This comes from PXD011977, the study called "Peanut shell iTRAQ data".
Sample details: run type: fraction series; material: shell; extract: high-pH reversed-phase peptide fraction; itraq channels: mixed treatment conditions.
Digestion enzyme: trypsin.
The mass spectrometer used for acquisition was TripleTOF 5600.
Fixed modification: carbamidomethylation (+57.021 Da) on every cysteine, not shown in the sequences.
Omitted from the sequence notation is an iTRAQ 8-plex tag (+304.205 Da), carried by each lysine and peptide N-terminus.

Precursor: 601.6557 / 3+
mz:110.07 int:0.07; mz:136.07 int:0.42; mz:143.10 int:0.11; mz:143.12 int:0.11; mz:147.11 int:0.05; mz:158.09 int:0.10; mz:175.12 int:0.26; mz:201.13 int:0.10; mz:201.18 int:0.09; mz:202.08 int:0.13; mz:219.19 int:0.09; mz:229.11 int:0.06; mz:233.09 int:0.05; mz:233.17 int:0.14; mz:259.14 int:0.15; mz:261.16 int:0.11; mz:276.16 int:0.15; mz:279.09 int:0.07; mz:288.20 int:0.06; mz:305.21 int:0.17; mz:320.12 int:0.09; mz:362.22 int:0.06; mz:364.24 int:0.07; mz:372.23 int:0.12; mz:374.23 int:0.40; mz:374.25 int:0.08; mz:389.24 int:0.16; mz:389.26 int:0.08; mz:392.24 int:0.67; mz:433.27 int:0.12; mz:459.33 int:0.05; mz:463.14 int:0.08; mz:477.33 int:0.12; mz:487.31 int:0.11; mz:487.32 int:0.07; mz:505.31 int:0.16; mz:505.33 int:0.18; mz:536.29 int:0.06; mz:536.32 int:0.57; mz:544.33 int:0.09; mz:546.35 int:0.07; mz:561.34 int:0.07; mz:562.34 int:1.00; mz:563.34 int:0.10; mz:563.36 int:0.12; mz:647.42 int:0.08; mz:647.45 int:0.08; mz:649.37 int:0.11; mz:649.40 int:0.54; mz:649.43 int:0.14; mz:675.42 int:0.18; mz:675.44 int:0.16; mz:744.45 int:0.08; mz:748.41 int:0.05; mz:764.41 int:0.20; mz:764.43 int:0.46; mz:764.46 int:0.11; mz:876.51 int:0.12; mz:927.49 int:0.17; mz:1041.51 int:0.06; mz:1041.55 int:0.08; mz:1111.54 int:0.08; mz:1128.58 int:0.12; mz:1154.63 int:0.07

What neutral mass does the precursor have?
A neutral mass of 1801.945 Da follows from (m/z − 1.00728) × 3.

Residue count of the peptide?
Peptide length = 13 residues.

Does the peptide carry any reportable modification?
No.

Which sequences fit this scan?
SIGISNYDIFLTR
Conf.: 99%
Close rivals: -

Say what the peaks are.
136.07 immonium Y, 158.09 y1-17, 175.12 y1, 201.13 int. IS, 202.08 int. SN, 229.11 int. DI, 233.17 int. IF-28, 259.14 y2-17, 261.16 int. IF, 276.16 y2, 279.09 int. YD, 305.21 whole tag, 364.24 a1, 372.23 y3-17, 374.25 int. IFL, 389.24 y3, 392.24 b1, 477.33 a2, 487.32 b2-18, 505.33 b2, 536.32 y4, 544.33 b3-18, 562.34 b3, 649.40 y5, 675.44 b4, 744.45 b5-18, 764.43 y6, 876.51 b6, 927.49 y7, 1041.55 y8, 1111.54 y9-17, 1128.58 y9, 1154.63 b8

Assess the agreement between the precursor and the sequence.
The error is -23.7 ppm relative to the theoretical m/z of 601.6700.

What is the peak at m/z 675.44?
m/z 675.44 is assigned as b4, that is, the first 4 residues (SIGI), charge 1+.